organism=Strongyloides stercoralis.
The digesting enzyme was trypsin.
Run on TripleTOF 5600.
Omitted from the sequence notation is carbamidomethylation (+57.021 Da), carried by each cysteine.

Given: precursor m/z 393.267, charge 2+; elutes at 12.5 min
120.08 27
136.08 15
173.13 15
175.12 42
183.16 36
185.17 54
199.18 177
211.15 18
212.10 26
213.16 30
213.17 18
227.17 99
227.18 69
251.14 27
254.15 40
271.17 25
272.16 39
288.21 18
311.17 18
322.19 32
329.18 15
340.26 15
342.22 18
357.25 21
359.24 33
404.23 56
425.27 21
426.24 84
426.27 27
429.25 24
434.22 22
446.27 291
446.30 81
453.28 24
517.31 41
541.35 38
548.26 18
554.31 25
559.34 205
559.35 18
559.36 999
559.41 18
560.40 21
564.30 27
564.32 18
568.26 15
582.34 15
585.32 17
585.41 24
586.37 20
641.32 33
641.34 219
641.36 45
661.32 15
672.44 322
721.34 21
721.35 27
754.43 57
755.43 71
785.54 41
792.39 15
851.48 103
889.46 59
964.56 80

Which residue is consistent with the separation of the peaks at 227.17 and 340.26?
The step is 113.09; leucine or isoleucine (L/I) has residue mass 113.08 and matches it.

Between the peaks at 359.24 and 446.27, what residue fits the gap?
That is a gap of 87.03, so it matches serine (S) (residue mass 87.03).

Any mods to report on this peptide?
No, none to report.

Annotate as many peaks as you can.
{"y1 +R": 175.12, "y3 +AL": 359.24, "y4 +S": 446.27, "y5 +I": 559.36, "y6 +L": 672.44, "b2 +IL": 227.17, "b3 +I": 340.26, "y2-NH3": 271.17, "y3-NH3": 342.22, "y4-NH3": 429.25, "y5-H2O": 541.35, "a2": 199.18, "internal ISA-H2O": 254.15, "internal ISA": 272.16}

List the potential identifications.
ILISALR
Probability: 98%

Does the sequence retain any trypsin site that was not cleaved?
No, none.

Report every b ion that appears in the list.
b2 and b3.